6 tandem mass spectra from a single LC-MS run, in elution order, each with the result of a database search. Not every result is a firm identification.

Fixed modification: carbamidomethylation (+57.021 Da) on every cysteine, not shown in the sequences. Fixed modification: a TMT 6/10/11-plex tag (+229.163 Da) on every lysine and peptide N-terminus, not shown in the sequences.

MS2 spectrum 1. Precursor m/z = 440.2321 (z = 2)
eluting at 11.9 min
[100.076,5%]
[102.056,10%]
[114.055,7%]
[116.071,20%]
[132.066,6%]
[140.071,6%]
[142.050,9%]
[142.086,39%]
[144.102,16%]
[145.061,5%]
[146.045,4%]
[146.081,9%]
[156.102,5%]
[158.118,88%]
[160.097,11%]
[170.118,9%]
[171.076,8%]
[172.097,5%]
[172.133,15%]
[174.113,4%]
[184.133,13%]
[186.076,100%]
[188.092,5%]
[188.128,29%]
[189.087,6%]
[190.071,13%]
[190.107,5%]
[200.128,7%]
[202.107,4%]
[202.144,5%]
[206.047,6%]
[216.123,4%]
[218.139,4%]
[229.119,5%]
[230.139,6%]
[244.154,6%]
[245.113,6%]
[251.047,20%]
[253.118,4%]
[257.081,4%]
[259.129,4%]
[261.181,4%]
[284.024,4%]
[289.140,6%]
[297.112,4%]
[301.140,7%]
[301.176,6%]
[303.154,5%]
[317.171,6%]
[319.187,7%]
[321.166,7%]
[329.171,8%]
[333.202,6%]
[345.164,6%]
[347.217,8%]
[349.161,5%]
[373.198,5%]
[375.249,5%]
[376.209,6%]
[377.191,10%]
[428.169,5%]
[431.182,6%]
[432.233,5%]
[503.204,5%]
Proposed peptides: unknown

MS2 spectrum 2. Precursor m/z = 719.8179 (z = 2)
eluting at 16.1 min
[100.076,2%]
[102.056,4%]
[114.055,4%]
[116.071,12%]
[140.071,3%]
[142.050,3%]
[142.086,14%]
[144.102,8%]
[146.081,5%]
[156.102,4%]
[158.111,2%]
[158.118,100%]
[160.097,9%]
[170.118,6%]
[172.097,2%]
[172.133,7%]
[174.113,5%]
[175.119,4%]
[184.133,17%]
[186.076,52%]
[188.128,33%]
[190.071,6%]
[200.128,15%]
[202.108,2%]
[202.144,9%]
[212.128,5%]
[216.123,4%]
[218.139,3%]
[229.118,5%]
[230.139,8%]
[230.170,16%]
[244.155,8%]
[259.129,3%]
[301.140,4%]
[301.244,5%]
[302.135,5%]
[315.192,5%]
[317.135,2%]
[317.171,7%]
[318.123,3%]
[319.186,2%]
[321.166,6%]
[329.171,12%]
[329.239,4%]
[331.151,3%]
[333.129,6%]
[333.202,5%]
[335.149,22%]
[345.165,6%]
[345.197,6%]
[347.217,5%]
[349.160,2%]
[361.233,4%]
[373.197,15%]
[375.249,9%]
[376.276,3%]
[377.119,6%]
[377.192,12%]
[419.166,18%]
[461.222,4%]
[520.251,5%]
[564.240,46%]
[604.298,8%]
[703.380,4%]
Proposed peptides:
1. VCDQEQDCR - very likely
Elemental formula: C52[13C]4H92N17[15N]O22S2
Calculated mass: 1437.6180 Da
Error: +2.3 ppm
Cleavages seen: 4 of 8
Ion assignments: 175.119 y1 | 335.149 y2 | 329.239 b1 | 604.298 b3 | 318.123 y2-NH3 | 301.244 a1 | 102.056 imm. E | 230.170 intact tag

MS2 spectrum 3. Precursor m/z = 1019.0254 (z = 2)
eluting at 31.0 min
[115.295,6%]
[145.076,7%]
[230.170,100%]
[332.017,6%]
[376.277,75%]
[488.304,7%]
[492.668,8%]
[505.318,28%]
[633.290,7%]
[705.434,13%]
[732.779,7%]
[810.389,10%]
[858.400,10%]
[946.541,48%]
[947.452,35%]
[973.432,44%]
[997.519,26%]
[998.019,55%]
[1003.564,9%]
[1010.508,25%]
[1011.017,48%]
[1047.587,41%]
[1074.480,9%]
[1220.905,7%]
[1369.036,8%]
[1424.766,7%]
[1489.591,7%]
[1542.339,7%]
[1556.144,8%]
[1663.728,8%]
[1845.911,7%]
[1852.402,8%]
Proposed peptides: unassigned

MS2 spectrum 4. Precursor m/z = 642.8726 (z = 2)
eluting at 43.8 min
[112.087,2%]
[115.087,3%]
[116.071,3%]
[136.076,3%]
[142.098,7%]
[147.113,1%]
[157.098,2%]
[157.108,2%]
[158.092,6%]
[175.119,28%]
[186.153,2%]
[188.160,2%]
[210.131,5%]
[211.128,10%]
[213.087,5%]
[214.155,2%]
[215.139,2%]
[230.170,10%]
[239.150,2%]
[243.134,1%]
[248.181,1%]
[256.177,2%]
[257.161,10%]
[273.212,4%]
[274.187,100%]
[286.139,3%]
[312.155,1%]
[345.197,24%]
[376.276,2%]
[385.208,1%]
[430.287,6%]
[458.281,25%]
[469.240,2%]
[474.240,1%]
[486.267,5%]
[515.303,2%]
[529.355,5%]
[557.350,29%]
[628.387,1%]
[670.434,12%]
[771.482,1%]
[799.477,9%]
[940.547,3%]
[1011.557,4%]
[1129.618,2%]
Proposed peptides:
1. DLVIEPDVR - very likely
Elemental formula: C54[13C]4H98N13[15N]O18
Calculated mass: 1283.7288 Da
Error: +1.4 ppm
Cleavages seen: 7 of 8
Ion assignments: 175.119 y1 | 274.187 y2 | 486.267 y4 | 940.547 y8 | 345.197 b1 | 458.281 b2 | 557.350 b3 | 670.434 b4 | 799.477 b5 | 1011.557 b7 | 157.108 y1-H2O | 158.092 y1-NH3 | 256.177 y2-H2O | 257.161 y2-NH3 | 469.240 y4-NH3 | 430.287 a2 | 529.355 a3 | 771.482 a5 | 213.087 int(PD) | 215.139 int(IE-CO) | 243.134 int(IE) | 312.155 int(PDV) | 112.087 imm. R-NH3 | 230.170 intact tag

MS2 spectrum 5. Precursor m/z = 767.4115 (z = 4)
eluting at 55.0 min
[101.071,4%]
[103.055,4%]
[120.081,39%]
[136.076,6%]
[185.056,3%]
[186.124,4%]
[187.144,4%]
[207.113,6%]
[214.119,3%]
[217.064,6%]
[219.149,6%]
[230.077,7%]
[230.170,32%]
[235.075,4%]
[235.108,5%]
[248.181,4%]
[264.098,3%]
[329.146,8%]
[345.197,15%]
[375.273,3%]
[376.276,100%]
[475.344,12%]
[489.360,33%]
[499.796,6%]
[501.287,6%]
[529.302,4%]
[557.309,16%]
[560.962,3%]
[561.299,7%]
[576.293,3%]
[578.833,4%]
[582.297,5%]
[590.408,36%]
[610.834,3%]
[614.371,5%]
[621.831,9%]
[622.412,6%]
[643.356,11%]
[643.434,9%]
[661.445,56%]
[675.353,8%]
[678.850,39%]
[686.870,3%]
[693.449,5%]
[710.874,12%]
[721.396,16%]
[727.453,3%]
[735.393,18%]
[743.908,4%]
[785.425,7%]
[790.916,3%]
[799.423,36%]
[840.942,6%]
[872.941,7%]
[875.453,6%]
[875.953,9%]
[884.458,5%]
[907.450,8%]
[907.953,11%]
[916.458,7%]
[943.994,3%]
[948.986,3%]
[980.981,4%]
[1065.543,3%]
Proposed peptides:
1. DGVLLRDDENLQM(ox)SFVDNVATLK - near certain
Elemental formula: C127[13C]8H222N32[15N]2O44S
Calculated mass: 3065.6109 Da
Error: +2.0 ppm
Cleavages seen: 16 of 22
Ion assignments: 376.276 y1 | 489.360 y2 | 590.408 y3 | 661.445 y4 | 345.197 b1 | 501.287 b3 | 614.371 b4 | 727.453 b5 | 499.796 b7++ | 557.309 b8++ | 621.831 b9++ | 678.850 b10++ | 735.393 b11++ | 799.423 b12++ | 872.941 b13++ | 916.458 b14++ | 643.434 y4-H2O | 790.916 b12-NH3++ | 907.450 b14-H2O++ | 980.981 b15-H2O++ | 186.124 int(NV-CO) | 207.113 int(SF-CO) | 214.119 int(NV) | 217.064 int(M(ox)S-H2O) | 230.077 int(DN) | 235.075 int(M(ox)S) | 235.108 int(SF) | 329.146 int(VDN) | 101.071 imm. Q | 120.081 imm. F | 230.170 intact tag | 907.953 b14-H2O++ M+1

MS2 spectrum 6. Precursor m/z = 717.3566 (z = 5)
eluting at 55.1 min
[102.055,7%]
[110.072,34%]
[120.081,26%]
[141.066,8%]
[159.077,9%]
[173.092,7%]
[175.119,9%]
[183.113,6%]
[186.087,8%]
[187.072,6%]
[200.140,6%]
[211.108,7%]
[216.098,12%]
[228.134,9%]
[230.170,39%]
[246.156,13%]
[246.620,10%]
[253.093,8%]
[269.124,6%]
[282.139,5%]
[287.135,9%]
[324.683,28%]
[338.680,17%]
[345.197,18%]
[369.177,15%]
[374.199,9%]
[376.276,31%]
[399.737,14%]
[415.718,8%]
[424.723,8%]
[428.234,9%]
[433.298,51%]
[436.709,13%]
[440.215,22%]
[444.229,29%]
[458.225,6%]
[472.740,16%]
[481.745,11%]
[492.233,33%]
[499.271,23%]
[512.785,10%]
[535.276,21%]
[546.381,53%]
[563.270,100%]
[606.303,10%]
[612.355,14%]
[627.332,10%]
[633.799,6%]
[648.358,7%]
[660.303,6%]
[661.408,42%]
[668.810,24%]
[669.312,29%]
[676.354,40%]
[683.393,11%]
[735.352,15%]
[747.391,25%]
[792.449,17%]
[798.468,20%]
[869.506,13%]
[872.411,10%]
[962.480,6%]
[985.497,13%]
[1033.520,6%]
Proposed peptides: unassigned

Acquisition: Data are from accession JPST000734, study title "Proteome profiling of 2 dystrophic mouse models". Material from Mus musculus was analysed. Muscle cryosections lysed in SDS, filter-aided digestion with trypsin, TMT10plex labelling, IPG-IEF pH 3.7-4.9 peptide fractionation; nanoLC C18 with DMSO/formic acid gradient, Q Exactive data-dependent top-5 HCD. Recorded for this sample: strain: C57BL/6 background; material: tibialis anterior muscle; health: mixed: healthy and Duchenne muscular dystrophy models; time: 80 weeks of age; multiplexed genotypes: wild type, mdx, mdx52 (3 mice each); fraction: IEF fraction 14. Proteins were digested with trypsin. Acquisition details: instrument Q Exactive, fragmentation HCD.